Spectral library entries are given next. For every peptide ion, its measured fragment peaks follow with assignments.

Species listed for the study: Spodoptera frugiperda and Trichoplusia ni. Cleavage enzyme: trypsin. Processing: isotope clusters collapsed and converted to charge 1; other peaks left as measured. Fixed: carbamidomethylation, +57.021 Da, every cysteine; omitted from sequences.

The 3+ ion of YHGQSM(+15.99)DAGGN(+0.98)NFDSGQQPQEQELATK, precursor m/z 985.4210
110.072,34 [H immonium]  120.081,131 [F immonium]  129.066,40 [AG internal]
129.102,76 [y1-18]  130.086,50 [y1-17]  145.060,26 [SG internal]
147.113,117 [y1]  156.077,32  186.088,65 [GQ internal]
203.066,38 [DS internal]  226.119,111 [QP internal]  230.077,39 [N(+0.98)N internal]
230.150,28 [y2-18]  240.098,54 [QE-18 internal]  248.161,135 [y2]
257.124,39 [QQ internal]  258.107,59 [QE internal]  273.116,40
277.086,89  297.119,34  301.129,162 [b2]
319.198,147 [y3]  337.150,27 [PQE-18 internal]  355.161,94 [PQE internal]
358.151,29 [b3]  369.137,64  388.147,35 [DSGQ internal]
424.152,133  432.282,104 [y4]  483.220,76 [QPQE internal]
486.210,53 [b4]  539.259,69  561.327,74 [y5]
594.243,42  606.215,26  612.261,79 [PQEQE internal]
672.354,27 [y6-17]  689.380,71 [y6]  713.351,28 [y13-18(2+)]
720.273,44 [b6]  723.292,34  725.347,57 [PQEQEL internal]
771.307,28 [b7-64]  796.387,50  818.428,115 [y7]
835.294,85  842.347,69 [b8-64]  899.358,28 [b9-64]
906.335,120 [b8]  946.490,39 [y8]  963.359,68 [b9]
1020.388,62 [b10]  1025.530,37 [y9-18]  1026.512,36 [y9-17]
1043.537,999 [y9]  1135.409,39 [b11]  1153.586,92 [y10-18]
1154.575,64 [y10-17]  1249.455,64 [b12]  1356.546,57
1357.539,67  1396.521,45 [b13]  1558.746,28 [y14]
1872.846,142
Conf.: 0.90
Alternatives: YHGQSM(+15.99)DAGGNN(+0.98)FDSGQQPQEQELATK (confidence 0.10)

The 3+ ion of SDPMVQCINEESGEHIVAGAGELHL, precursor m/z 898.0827
110.072,999 [H immonium]  115.087,100  120.081,135
136.076,323  153.102,234  156.077,80
175.119,121  181.097,128  185.164,88
201.106,418  203.066,64 [b2]  215.139,82
223.108,180  223.155,86  228.134,197 [VAG internal]
229.100,719  246.127,130  247.145,87 [y4-18(2+)]
251.103,253  251.150,257 [y2-18]  269.161,803 [y2]
289.097,91  292.129,517  300.120,374 [b3]
304.162,147  328.169,282 [PMV internal]  355.161,277
380.145,195  382.245,166 [y3]  388.165,88 [VQC internal]
391.198,221  431.160,298 [b4]  456.228,146 [PMVQ internal]
530.228,218 [b5]  568.309,103 [y5]  577.240,71
636.310,72  696.368,205 [y7]  767.404,296 [y8]
866.473,322 [y9]  979.563,111 [y10]  1008.465,86
1060.580,112  1066.495,67  1083.579,564
1116.622,163 [y11]  1147.583,579  1148.609,73
1196.664,91  1218.643,65  1260.662,80
1301.663,385  1343.739,122  1380.612,68
1389.715,121 [y14]  1407.733,78  1442.805,75
1511.620,155  1761.838,200 [y17]  1763.811,69
1874.921,74 [y18]  2034.953,171 [y19]  2145.990,309 [y20-17]
2262.084,65 [y21]
Conf.: 0.99